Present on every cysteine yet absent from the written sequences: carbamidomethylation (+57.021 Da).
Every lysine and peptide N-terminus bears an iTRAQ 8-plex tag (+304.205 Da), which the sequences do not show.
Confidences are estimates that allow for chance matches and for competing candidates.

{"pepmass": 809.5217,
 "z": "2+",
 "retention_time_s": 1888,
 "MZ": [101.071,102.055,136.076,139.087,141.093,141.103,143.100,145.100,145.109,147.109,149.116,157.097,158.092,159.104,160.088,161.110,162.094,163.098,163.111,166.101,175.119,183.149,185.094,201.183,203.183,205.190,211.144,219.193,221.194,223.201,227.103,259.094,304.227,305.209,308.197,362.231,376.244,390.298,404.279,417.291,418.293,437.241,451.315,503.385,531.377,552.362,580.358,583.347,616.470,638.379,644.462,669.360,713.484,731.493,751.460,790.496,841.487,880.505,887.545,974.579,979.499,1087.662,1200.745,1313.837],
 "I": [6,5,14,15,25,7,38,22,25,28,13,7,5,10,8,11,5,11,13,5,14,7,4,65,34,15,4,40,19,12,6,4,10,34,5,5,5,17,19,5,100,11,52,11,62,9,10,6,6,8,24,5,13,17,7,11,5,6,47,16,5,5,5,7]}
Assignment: LLISPPLEK
Estimated confidence: 99%
Modified residues: only the fixed ones | Formula: C62[13C]14H132N16[15N]2O19 | Calculated mass: 1617.0327 Da | Backbone bonds with an ion: 7 of 8 | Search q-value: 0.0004 | Protein: Thiamine-phosphate synthase (thiE, B0JSC4) | Location: 130-138 | Taxon: Microcystis aeruginosa | Neutral mass: 1617.029 Da | Residues whose order the peaks leave open: P6-L7
Fragment assignments: b1 = 418.293 | b2 = 531.377 | y1 = 451.315 | y5 = 887.545 | whole tag = 305.209 | b3 = 644.462 | a1 = 390.298 | b4 = 731.493 | y6 = 974.579 | b4-H2O = 713.484 | a2 = 503.385 | y4 = 790.496 | y2 = 580.358 | a3 = 616.470 | int PPL = 308.197 | immonium E = 102.055 | y8 = 1200.745 | y7 = 1087.662

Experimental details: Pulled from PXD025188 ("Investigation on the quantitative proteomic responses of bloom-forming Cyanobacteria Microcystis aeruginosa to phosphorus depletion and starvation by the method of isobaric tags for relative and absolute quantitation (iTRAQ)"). The sample was sourced from Microcystis aeruginosa. Recorded for this sample: strain: FACHB-905; material: cells; medium: BG-11 with varied phosphorus; time: 7 days; mixed conditions: phosphorus 5.4 mg/L (2 replicates), 0.054 mg/L (3 replicates), 0 mg/L (3 replicates); fraction: SCX fraction 5. Enzyme used for proteolysis: trypsin. Instrument and fragmentation method: Q Exactive HF, HCD.